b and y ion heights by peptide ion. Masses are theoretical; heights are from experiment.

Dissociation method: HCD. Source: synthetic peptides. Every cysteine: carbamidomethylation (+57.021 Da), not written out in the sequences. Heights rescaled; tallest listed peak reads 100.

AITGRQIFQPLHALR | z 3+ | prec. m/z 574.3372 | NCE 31
175.119,17.5 (y1);
185.128,20.4 (b2);
248.653,13.9 (y4++);
286.176,2.8 (b3);
288.203,4.2 (y2);
305.195,1.5 (y5++);
314.182,2.4 (b6++);
353.722,29.2 (y6++);
359.240,12.8 (y3);
370.724,3.8 (b7++);
417.751,1.1 (y7++);
444.259,4.5 (b8++);
491.285,2.6 (y8++);
496.299,41.5 (y4);
508.288,7.5 (b9++);
556.814,2.5 (b10++);
609.383,10.9 (y5);
613.356,1.5 (b11++);
627.357,11.7 (b6);
681.886,1.5 (b12++);
689.907,1.9 (y11++);
706.436,100.0 (y6);
718.418,13.1 (y12++);
740.441,22.2 (b7);
768.942,92.8 (y13++);
825.484,3.7 (y14++);
834.494,10.8 (y7);
887.510,27.1 (b8);
981.563,3.8 (y8);
1015.568,21.8 (b9);
1225.705,3.8 (b11);
1362.764,0.8 (b12)

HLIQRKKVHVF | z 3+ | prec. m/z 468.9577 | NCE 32
166.086,71.3 (y1);
251.150,50.3 (b2);
265.155,26.7 (y2);
324.701,8.4 (b5++);
402.214,8.0 (y3);
502.330,37.3 (b8++);
570.859,100.0 (b9++);
577.861,43.8 (y9++);
634.404,35.2 (y10++);
1003.652,14.8 (b8);
1041.632,6.7 (y8)

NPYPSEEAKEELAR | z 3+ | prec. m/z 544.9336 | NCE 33
175.119,6.6 (y1);
212.103,4.6 (b2);
246.156,2.0 (y2);
359.240,3.1 (y3);
373.214,2.7 (y6++);
375.166,8.0 (b3);
408.732,5.6 (y7++);
473.254,2.0 (y8++);
488.283,5.7 (y4);
537.775,5.1 (y9++);
581.291,17.3 (y10++);
617.325,14.1 (y5);
629.817,100.0 (y11++);
711.349,11.8 (y12++);
745.420,5.0 (y6);
759.875,1.2 (y13++);
816.457,4.6 (y7);
945.500,2.8 (y8);
1074.543,1.6 (y9);
1161.575,3.1 (y10);
1258.627,0.6 (y11)

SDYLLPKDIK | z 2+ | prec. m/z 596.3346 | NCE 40
147.113,59.3 (y1);
203.066,30.6 (b2);
260.197,51.8 (y2);
300.689,1.8 (y5++);
366.130,100.0 (b3);
375.224,30.3 (y3);
479.214,17.8 (b4);
503.319,9.6 (y4);
592.298,3.5 (b5);
600.372,88.9 (y5);
713.456,26.1 (y6);
826.540,9.0 (y7);
932.472,4.0 (b8);
989.603,1.9 (y8)

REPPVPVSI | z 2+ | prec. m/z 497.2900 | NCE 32
132.102,9.1 (y1);
219.134,32.6 (y2);
240.632,4.2 (b4++);
286.151,4.9 (b2);
290.166,2.0 (b5++);
318.202,1.0 (y3);
338.692,6.1 (b6++);
383.204,4.0 (b3);
388.227,0.5 (b7++);
415.255,11.2 (y4);
480.257,1.4 (b4);
579.325,100.0 (b5);
676.378,0.8 (b6);
708.429,0.4 (y7);
775.446,24.9 (b7);
862.478,6.1 (b8)

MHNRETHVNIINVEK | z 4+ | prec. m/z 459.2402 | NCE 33
147.113,17.8 (y1);
269.107,9.1 (b2);
276.155,14.9 (y2);
302.805,2.8 (b7+++);
335.828,1.5 (b8+++);
373.842,25.2 (b9+++);
375.224,8.5 (y3);
411.537,2.5 (b10+++);
453.704,31.8 (b7++);
489.267,32.3 (y4);
503.238,21.1 (b8++);
522.618,3.1 (y13+++);
560.259,100.0 (b9++);
568.304,14.1 (y14+++);
602.351,15.9 (y5);
616.801,26.8 (b10++);
673.343,4.0 (b11++);
715.435,6.3 (y6);
730.365,9.2 (b12++);
769.341,3.6 (b6);
829.478,6.9 (y7);
906.400,3.6 (b7)

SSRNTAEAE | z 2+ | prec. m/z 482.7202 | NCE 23
148.060,47.4 (y1);
219.098,51.4 (y2);
373.675,16.9 (b7++);
409.194,12.8 (b8++);
617.300,24.6 (b6);
746.343,100.0 (b7);
817.380,44.3 (b8)

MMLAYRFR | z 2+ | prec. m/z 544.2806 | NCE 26
175.119,67.3 (y1);
263.088,100.0 (b2);
356.698,11.7 (y5++);
376.172,30.7 (b3);
413.240,38.1 (y6++);
478.288,7.5 (y3);
478.760,23.7 (y7++);
641.352,24.2 (y4);
712.389,35.5 (y5);
825.473,36.5 (y6);
913.442,32.5 (b7);
956.513,9.6 (y7)

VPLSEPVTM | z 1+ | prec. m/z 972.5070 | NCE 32
150.058,4.6 (y1);
197.128,100.0 (b2);
251.106,58.9 (y2);
310.213,26.7 (b3);
350.174,5.3 (y3);
397.245,28.1 (b4);
447.227,96.2 (y4);
526.287,62.5 (b5);
576.270,4.3 (y5);
623.340,22.0 (b6);
663.302,1.3 (y6);
722.408,13.6 (b7);
823.456,3.4 (b8);
873.439,12.6 (y8)